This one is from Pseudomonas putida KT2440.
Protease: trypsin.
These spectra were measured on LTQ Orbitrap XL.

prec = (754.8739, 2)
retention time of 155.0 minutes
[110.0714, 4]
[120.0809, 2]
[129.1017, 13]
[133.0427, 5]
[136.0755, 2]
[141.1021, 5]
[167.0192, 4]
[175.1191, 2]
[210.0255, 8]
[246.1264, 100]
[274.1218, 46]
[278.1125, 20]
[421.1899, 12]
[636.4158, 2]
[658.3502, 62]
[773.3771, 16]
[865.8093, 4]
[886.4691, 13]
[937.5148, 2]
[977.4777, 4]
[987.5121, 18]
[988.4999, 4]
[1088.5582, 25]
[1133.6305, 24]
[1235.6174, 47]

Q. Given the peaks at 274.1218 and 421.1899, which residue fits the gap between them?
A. The step is 147.0681; phenylalanine (F) has residue mass 147.0684 and matches it.

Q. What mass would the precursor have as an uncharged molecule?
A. Using (m/z − 1.00728) × 2, the mass is 1507.733 Da.

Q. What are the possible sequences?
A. C(cam)IFTTIDPVTGER, 99%

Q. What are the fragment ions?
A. 120.08 -> imm(F), 133.04 -> a1, 175.12 -> y1, 246.13 -> a2, 274.12 -> b2, 421.19 -> b3, 658.35 -> y6, 773.38 -> y7, 886.47 -> y8, 987.51 -> y9, 1088.56 -> y10, 1235.62 -> y11

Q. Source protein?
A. MOSC domain-containing protein (PP_2129, Q88L08), residues 211 to 223.

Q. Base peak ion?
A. Ion a2 is the peak at m/z 246.1264: the first 2 residues (CI), charge 1+, minus CO.